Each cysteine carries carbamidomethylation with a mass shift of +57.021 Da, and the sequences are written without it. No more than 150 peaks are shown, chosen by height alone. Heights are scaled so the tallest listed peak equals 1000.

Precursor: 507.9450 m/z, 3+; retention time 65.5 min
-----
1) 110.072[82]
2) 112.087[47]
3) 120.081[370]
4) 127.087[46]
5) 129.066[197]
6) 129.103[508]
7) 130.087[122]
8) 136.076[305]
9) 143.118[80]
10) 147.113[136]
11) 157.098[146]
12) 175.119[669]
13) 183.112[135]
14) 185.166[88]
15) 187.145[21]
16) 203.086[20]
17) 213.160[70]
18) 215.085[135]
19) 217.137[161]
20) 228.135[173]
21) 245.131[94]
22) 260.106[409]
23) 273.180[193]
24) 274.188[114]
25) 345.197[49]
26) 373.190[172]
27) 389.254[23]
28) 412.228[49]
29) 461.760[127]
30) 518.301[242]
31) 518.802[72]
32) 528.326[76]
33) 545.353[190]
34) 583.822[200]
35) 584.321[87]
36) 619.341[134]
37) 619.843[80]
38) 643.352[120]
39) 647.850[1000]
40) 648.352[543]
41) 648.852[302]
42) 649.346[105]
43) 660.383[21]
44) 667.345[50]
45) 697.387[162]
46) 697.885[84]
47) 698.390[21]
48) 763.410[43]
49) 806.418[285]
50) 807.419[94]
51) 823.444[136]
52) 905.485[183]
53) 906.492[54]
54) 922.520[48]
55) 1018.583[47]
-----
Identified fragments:
y11++: 647.85
y1+: 175.12
y11++ iso1: 648.35
VG-CO internal: 129.10
GAM internal: 260.11
imm(Y): 136.08
y11++ iso2: 648.85
y6-NH3+: 806.42
y8++: 518.30
y9++: 583.82
b2+: 129.07
y4++: 273.18
y4+: 545.35
y7-NH3+: 905.49
b3+: 228.14
GAML internal: 373.19
y12++: 697.39
ML-CO internal: 217.14
VG internal: 157.10
y6+: 823.44
y10++: 619.34
y7++: 461.76
y5-NH3+: 643.35
y6-NH3+ iso1: 807.42
ML internal: 245.13
LV-CO internal: 185.17
y9++ iso1: 584.32
y12++ iso1: 697.89
y10++ iso1: 619.84
y4-NH3+: 528.33
y8++ iso1: 518.80
LV internal: 213.16
y7-NH3+ iso1: 906.49
y6++: 412.23
y7+: 922.52
imm(R-NH3): 112.09
y5+: 660.38
y12++ iso2: 698.39
AM internal: 203.09
Likeliest peptide: GAVGAMLVYDITRR
P(correct): 99%
Modified residues: none; Precursor mass error: -0.1 ppm; Explained intensity: 83%; Cleavages seen: 10 of 13; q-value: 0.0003; Observed mass: 1520.813 Da; Order taken from the database: G1-A2, I11-R13

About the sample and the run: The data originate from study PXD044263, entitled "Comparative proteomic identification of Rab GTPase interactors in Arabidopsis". The sample comes from Arabidopsis thaliana. Sample details: strain: Col-0; material: roots; treatment: naphthyl acetic acid; dose: 5 µM; time: 3 days after treatment (17 days growth); medium: 0.3x Murashige and Skoog, 1% sucrose, liquid; extract: anti-GFP co-immunoprecipitation of crosslinked microsomes. For digestion, trypsin was used. Instrument: Q Exactive.